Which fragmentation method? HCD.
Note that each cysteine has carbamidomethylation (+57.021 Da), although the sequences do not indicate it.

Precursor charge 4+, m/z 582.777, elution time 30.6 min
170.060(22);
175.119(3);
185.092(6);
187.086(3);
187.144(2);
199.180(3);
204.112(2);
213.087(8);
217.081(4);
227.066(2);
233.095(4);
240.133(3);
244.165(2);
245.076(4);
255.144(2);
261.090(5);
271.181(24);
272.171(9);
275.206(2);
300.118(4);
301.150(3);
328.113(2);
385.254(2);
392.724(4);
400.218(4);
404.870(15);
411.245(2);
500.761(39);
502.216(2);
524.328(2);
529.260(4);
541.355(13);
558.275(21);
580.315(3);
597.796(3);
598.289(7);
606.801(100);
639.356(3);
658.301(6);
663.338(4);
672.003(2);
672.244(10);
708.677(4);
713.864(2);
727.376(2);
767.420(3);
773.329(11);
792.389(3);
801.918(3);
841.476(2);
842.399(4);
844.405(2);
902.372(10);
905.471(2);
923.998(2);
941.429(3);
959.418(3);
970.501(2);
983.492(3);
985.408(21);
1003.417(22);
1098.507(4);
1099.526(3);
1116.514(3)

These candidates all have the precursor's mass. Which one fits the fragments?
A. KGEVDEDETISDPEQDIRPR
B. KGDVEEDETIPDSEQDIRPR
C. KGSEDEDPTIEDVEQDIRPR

B
How many b and y ions match? 16 for A, 19 for B and 5 for C.

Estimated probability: 99%
Peak assignments:
y1	175.119
internal-PD-CO	185.092
internal-PD	213.087
internal-SE	217.081
internal-ED-H2O	227.066
internal-ED	245.076
y2-NH3	255.144
y4++	271.181
y2	272.171
internal-PDS	300.118
b3	301.150
y6++	392.724
b4	400.218
y10+++	404.870
y3-NH3	411.245
y8++	500.761
b9++	502.216
y4-NH3	524.328
b5	529.260
y4	541.355
y9++	558.275
y10-H2O++	597.796
y10++	606.801
y5-NH3	639.356
b6	658.301
y11++	663.338
internal-PDSEQD	672.244
y12++	713.864
y6-NH3	767.420
b7	773.329
b8	902.372
y8-NH3	983.492
b9-H2O	985.408
b9	1003.417